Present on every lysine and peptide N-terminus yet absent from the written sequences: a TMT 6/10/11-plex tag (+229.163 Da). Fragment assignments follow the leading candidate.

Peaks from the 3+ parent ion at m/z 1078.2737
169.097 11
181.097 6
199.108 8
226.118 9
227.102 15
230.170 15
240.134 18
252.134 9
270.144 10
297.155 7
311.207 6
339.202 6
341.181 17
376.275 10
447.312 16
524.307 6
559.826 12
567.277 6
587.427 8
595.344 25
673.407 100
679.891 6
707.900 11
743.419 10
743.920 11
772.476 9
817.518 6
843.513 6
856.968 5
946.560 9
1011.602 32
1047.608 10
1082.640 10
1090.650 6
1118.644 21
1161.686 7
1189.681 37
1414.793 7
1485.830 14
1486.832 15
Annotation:
169.097 internal-AP
181.097 internal-PT-H2O
199.108 internal-PT
226.118 internal-PAG
227.102 internal-PE
230.170 whole tag
240.134 internal-AAP
252.134 internal-PTA-H2O
270.144 internal-PTA
297.155 internal-APAG
339.202 internal-AVAP
341.181 internal-TAAP
376.275 y1
447.312 y2
524.307 b5²⁺
559.826 b6²⁺
567.277 internal-PEPTAA
587.427 b1
595.344 b7²⁺
673.407 y4
707.900 b10²⁺
743.419 b11²⁺
743.920 b11²⁺ M+1
772.476 y5
817.518 b3
843.513 y6
946.560 b4
1011.602 y8
1047.608 b5
1082.640 y9
1090.650 a6
1118.644 b6
1161.686 a7
1189.681 b7
1414.793 b10
1485.830 b11
1486.832 b11 M+1
Peptide candidates:
- KTEETAAPAGAPEPTAAVAPAAVPEAK (confidence 99%)
Modified residues: only the fixed ones
Formula: C135[13C]12H241N32[15N]3O45
Precursor error: +1.0 ppm
Explained intensity: 97%
Cleavages seen: 15 of 26
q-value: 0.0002
Source protein: Protein bangles and beads (bnb, P29746)
Measured neutral mass: 3231.799 Da

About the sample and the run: Derived from Drosophila melanogaster. The sample: run type: fraction series; strain: w1118; material: thorax (skeletal muscle), male; mixed conditions: age 1 week and 8 weeks; fraction: 9. Proteins were subjected to digestion with trypsin. MS/MS on Orbitrap Fusion, fragmentation by HCD.